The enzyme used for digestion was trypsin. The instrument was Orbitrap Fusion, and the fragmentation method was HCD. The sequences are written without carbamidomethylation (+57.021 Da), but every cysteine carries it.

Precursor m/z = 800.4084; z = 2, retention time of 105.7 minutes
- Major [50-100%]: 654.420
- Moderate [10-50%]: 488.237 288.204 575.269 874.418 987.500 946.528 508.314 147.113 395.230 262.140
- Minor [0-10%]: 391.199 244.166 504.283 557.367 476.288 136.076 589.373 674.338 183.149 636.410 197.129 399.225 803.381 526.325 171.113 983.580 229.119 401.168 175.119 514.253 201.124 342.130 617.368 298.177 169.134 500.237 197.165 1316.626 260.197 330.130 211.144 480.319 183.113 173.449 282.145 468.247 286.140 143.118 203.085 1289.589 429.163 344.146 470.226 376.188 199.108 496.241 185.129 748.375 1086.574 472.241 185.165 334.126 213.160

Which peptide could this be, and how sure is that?
  LGIDDVIAEVSPEDK [0.99]

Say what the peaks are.
a(2): 143.118
y(1): 147.113
b(2): 171.113
y(2): 262.140
GID internal: 286.140
DDV internal: 330.130
PED internal: 342.130
IDD internal: 344.146
b(4): 399.225
GIDD internal: 401.168
SPED internal: 429.163
y(4)-H2O: 470.226
y(4): 488.237
b(5)-H2O: 496.241
b(5): 514.253
y(5): 575.269
y(6): 674.338
y(7): 803.381
y(8): 874.418
y(9): 987.500
y(10): 1086.574
y(12): 1316.626
Further peaks fit a co-eluting peptide: KFDIITLDPPSLIK (2+, m/z 800.47): y(2) 260.197, b(3) 391.199, b(4) 504.283, y(5) 557.367, b(5) 617.368, y(6) 654.420, b(8) 946.528, y(9) 983.580